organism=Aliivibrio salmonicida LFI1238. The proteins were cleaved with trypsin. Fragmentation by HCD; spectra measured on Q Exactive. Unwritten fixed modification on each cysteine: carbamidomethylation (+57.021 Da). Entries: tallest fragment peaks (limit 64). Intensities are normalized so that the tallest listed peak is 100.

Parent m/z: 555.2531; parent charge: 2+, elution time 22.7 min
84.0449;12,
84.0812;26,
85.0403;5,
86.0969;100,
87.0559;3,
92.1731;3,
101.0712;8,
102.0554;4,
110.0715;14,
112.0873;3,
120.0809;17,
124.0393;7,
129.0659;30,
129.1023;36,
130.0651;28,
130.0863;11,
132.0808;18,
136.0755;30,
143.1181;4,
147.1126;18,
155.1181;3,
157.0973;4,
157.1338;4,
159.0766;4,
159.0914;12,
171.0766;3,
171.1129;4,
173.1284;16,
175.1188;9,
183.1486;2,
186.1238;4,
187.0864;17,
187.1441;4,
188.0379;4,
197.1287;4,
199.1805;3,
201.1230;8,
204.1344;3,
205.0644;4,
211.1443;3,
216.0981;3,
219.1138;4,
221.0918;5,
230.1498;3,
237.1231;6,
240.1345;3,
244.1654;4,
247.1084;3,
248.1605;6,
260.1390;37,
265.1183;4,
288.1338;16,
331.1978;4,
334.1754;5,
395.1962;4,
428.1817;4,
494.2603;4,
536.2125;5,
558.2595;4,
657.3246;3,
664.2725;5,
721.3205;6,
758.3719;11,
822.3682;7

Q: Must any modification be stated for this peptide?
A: Yes, namely oxidation on M6.

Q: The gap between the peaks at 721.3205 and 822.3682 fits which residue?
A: The observed gap, 101.0477, agrees with the residue mass of threonine (T), 101.0477.

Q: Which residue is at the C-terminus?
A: K, that is, lysine.

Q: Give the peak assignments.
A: 260.1390: a2 | 129.1023: y1-H2O | 136.0755: imm Y | 84.0812: imm K-NH3 | 147.1126: y1 | 288.1338: b2 | 159.0914: imm W | 758.3719: y6-CH4SO | 130.0863: y1-NH3 | 822.3682: y6 | 248.1605: y2 | 721.3205: y5 | 428.1817: internal TYY | 494.2603: y4-CH4SO | 558.2595: y4 | 331.1978: y3-CH4SO | 395.1962: y3 | 657.3246: y5-CH4SO | 230.1498: y2-H2O

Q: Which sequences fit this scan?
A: TWTYYM(+15.99)TK
Chance of being right: 0.99